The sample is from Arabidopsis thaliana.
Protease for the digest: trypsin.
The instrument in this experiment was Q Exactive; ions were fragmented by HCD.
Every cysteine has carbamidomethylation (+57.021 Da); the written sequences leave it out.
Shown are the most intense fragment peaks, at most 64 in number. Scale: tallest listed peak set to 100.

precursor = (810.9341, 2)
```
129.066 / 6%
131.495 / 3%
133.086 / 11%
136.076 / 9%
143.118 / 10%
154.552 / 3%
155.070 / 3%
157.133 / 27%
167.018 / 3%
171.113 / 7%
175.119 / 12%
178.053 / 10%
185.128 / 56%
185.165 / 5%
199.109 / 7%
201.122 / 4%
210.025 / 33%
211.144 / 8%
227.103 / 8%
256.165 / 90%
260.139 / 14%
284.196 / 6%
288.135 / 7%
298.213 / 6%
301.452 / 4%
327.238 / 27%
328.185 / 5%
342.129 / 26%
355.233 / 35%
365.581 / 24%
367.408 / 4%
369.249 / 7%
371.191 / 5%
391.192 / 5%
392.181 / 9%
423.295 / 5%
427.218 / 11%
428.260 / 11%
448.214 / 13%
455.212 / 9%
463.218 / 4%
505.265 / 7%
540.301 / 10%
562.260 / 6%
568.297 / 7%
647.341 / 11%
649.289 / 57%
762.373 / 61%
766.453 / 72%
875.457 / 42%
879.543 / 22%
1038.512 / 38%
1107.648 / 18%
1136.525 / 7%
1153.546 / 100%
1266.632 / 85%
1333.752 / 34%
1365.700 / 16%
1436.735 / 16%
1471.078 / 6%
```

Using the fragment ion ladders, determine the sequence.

The precursor ion (m/z 810.9341, charge 2+) has a neutral mass of 1619.854 Da.

y-ion series, C-terminus onward, starting at 19.018 (water plus a proton):
y1 175.119: +156.101 = R
y3 391.192: +216.073 = possibly D + T, or E + S
y4 448.214: +57.022 = G
y5 562.260: +114.046 = N
y6 649.289: +87.029 = S
y7 762.373: +113.084 = L/I
y8 875.457: +113.084 = L/I
y9 1038.512: +163.055 = Y
y10 1153.546: +115.034 = D
y11 1266.632: +113.086 = L/I
y12 1365.700: +99.068 = V
y13 1436.735: +71.035 = A
What is left from the last y ion to MH+: 184.13 = possibly A + L/I

Series: b; read from: N-terminus; start: a proton (1.007):
b2 185.128: +184.121 = possibly A + L/I
b3 256.165: +71.037 = A
b4 355.233: +99.068 = V

Partial sequence: <gap 184.121>AVLDYLLSNG<gap 216.073>R. L stands for leucine or isoleucine, which have the same mass.

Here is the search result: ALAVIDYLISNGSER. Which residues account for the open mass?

AL accounts for the 184.121 gap (calc. 184.121).
SE accounts for the 216.073 gap (calc. 216.075).
Peptide mass: 1619.852 Da (calculated).

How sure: very high, 99%
Peak labels: {"175.119": "y1", "391.192": "y3", "448.214": "y4", "562.260": "y5", "649.289": "y6", "762.373": "y7", "875.457": "y8", "1038.512": "y9", "1153.546": "y10", "1266.632": "y11", "1365.700": "y12", "1436.735": "y13", "185.128": "b2", "256.165": "b3", "355.233": "b4", "1136.525": "y10-NH3", "157.133": "a2", "327.238": "a4", "143.118": "internal AV-CO", "171.113": "internal AV", "201.122": "internal IS", "284.196": "internal LAV", "328.185": "internal VID", "392.181": "internal IDY", "505.265": "internal IDYL", "136.076": "imm Y"}
Probably mixed in: TWPEDILPLQPVGR (2+, m/z 810.94): b2 288.135, y4 428.260, y7 766.453, y8 879.543, y10 1107.648, y12 1333.752